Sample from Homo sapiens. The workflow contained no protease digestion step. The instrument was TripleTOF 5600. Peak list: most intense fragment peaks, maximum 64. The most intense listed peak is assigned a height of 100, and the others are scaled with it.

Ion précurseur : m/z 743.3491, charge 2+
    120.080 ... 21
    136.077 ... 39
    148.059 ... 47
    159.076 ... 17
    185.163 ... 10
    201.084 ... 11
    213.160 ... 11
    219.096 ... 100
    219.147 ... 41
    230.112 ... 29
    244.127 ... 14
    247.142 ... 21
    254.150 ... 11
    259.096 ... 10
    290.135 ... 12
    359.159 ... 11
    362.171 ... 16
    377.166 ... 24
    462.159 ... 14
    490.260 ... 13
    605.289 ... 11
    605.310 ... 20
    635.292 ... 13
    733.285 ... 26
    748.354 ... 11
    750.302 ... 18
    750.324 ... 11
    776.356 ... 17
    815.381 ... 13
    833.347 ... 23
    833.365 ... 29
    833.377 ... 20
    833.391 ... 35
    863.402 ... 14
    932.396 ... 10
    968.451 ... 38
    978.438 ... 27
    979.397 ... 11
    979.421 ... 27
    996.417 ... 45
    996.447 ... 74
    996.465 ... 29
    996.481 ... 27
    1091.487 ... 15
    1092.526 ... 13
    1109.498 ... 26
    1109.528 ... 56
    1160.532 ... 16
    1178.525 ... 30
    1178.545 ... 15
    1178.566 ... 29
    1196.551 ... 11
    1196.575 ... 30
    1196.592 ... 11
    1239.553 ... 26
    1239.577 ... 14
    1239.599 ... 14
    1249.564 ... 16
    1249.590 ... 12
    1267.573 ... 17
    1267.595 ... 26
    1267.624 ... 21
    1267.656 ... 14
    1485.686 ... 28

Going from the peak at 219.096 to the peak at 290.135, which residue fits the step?
Gap of 71.039 observed, consistent with residue mass 71.037 for alanine (A).

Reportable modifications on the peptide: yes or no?
No modifications to list.

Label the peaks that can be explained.
y2 219.096, b9 996.447, b10 1109.528, y1 148.059, y10 996.417, a2 219.147, imm Y 136.077, a9 968.451, int. SAA 230.112, precursor 1485.686, b9-NH3 979.421, b9-H2O 978.438, y12 1239.553, b12 1267.595, y4 377.166, b2 247.142, imm F 120.080, b8 833.377, b7 776.356, int. SA 159.076, b3 362.171, b11-H2O 1178.545, int. DK 244.127, a12 1239.599, y9-H2O 863.402, b4 490.260, b8-H2O 815.381, y6-H2O 635.292, b12-H2O 1249.590, y3 290.135, y2-H2O 201.084, y4-H2O 359.159, b5 605.289, y10-NH3 979.397, b11 1196.551

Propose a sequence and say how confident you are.
1. VFDKDGNGYISAAE (confidence 99%)

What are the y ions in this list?
y1, y2, y3, y4, y10 and y12.